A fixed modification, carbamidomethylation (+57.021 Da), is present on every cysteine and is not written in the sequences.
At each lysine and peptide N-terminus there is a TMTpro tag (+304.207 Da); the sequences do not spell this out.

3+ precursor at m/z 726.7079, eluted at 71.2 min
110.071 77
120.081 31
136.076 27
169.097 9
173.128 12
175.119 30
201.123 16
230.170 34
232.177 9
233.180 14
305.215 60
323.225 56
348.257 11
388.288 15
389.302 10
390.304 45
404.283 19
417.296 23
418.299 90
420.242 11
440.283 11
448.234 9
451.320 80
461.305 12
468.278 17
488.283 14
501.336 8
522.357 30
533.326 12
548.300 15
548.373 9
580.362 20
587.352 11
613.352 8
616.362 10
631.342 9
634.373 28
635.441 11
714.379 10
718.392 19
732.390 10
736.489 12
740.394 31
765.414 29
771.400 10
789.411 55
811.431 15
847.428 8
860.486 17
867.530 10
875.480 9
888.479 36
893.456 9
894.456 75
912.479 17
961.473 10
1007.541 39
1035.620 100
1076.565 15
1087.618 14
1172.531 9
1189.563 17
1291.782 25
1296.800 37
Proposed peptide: VETMELCVTACEK [0.99]
Theoretical neutral mass: 2177.1027 Da; Precursor error: -0.4 ppm; Share of listed intensity explained: 29%; Precursor neutral mass: 2177.102 Da; Order not shown by the fragments: C7-V8
Interpreted peaks: 451.32 [y1] | 894.46 [b5] | 305.22 [whole tag] | 1007.54 [b6] | 740.39 [y3] | 765.41 [b4] | 634.37 [b3] | 580.36 [y2] | 404.28 [b1] | 912.48 [y5] | 811.43 [y4] | 533.33 [b2] | 616.36 [b3-H2O] | 448.23 [y5-NH3^2]
Further peaks fit a co-eluting peptide: IPAMTIAK (2+), giving 522.36 [y2] | 635.44 [y3] | 736.49 [y4] | 867.53 [y5] | 1035.62 [y7]

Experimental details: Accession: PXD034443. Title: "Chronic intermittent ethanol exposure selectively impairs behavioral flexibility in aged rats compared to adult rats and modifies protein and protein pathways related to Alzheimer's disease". Sample source (organism): Rattus norvegicus. Experimental condition: material: hippocampus; time: young adult (8 weeks old at start); tmt mix: ethanol gavage and water gavage rats; fraction: 22. Proteins were proteolysed with trypsin. Acquired on Q Exactive HF.